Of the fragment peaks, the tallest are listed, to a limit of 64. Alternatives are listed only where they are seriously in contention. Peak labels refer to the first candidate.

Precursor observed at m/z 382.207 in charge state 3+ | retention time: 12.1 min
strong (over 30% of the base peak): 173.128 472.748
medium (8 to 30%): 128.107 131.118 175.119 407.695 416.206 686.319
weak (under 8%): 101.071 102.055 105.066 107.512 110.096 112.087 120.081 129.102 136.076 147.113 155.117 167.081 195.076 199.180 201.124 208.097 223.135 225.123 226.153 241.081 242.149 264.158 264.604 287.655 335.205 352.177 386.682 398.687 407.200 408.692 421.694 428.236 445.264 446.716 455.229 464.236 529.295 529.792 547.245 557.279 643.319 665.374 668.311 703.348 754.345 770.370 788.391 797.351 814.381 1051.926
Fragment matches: 175.119 = y(1) | 445.264 = y(3) | 223.135 = y(3)++ | 287.655 = y(4)++ | 703.348 = y(5) | 352.177 = y(5)++ | 416.206 = y(6)++ | 472.748 = y(7)++ | 529.295 = y(8)++ | 201.124 = b(2) | 428.236 = y(3)-NH3 | 557.279 = y(4)-NH3 | 686.319 = y(5)-NH3 | 407.200 = y(6)-H2O++ | 407.695 = y(6)-NH3++ | 464.236 = y(7)-NH3++ | 173.128 = a(2) | 242.149 = int. LQ | 101.071 = Q immonium | 102.055 = E immonium | 112.087 = R-NH3 immonium
Best candidate: SILQEENRR - near certain
Modifications: none | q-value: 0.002 | Protein's organism: Homo sapiens | Precursor neutral mass: 1143.599 Da

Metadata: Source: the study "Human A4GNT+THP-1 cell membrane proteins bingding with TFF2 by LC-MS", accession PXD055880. The sample comes from Homo sapiens. Co-immunoprecipitation with Flag beads after TFF2-3xFlag incubation; SDS-PAGE, silver staining, band excision, destaining, in-gel enzymatic digestion, desalting; capillary HPLC and Q Exactive HF analysis. Digestion protease: trypsin. MS2 spectra: HCD, acquired on Q Exactive HF.